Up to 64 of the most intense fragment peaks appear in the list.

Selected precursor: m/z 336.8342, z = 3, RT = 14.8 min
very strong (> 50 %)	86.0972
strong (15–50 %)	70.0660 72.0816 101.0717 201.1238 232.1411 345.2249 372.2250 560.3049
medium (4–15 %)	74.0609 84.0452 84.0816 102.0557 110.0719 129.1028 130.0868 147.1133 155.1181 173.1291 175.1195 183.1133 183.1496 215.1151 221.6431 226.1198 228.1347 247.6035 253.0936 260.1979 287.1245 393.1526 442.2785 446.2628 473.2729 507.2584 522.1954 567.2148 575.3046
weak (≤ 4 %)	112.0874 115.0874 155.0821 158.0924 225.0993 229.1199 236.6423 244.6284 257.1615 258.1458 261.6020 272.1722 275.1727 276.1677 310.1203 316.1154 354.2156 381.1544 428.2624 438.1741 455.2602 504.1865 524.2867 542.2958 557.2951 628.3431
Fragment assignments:
ion	m/z
y1 +R	175.1195
y2 +G	232.1411
y3 +I	345.2249
y4 +P	442.2785
y4^2	221.6431
y6 +GE	628.3431
b3 +[Carbamidomethyl]-ADH	381.1544
b4 +G	438.1741
b5 +E	567.2148
y1-NH3	158.0924
y2-NH3	215.1151
a1	101.0717
int. DH-CO	225.0993
int. DH	253.0936
immonium P	70.0660
immonium E-H2O	84.0452
immonium L/I	86.0972
immonium E	102.0557
immonium H	110.0719
immonium R-NH3	112.0874
Peptide matches:
* [Carbamidomethyl]-ADHGEPIGR - tentative
* ADH[Carbamidomethyl]GEPIGR - speculative
Same sequence; the site is what is uncertain.

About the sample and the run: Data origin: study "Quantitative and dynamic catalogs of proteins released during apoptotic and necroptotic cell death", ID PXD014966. Sample source (organism): Homo sapiens. Conditions of this sample: time: 7 h; method: label-free. Cleaved with trypsin. The fragments were produced by HCD.